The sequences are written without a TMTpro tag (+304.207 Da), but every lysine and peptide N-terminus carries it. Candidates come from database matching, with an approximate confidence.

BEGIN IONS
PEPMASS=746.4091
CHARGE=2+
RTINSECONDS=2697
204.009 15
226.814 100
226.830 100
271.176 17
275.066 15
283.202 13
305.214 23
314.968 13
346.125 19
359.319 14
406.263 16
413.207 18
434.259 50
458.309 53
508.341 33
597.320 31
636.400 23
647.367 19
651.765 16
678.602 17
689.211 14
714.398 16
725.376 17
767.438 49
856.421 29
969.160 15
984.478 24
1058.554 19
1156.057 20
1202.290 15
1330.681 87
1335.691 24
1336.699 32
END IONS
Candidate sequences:
1) EYQMQGK: 98%
Chemical formula: C53[13C]14H108N12[15N]4O19S | Monoisotopic mass: 1490.8048 Da | Explained intensity: 33% | Backbone bonds with an ion: 5 of 6 | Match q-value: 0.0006 | Protein: Putative adenylate cyclase (cyaA10, Q6MJU7) | Protein positions: 385-391 | Protein's organism: Bdellovibrio bacteriovorus
Ions assigned:
  305.214 intact tag
  406.263 a1
  434.259 b1
  508.341 y2
  597.320 b2
  636.400 y3
  725.376 b3
  767.438 y4
  856.421 b4
  984.478 b5
  1058.554 y6

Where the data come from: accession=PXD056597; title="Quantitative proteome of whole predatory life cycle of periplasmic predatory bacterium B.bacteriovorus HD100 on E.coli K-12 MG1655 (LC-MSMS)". The biological source of the sample is Bdellovibrio bacteriovorus HD100. Protease used: trypsin. What were the spectra measured on? Orbitrap Fusion Lumos.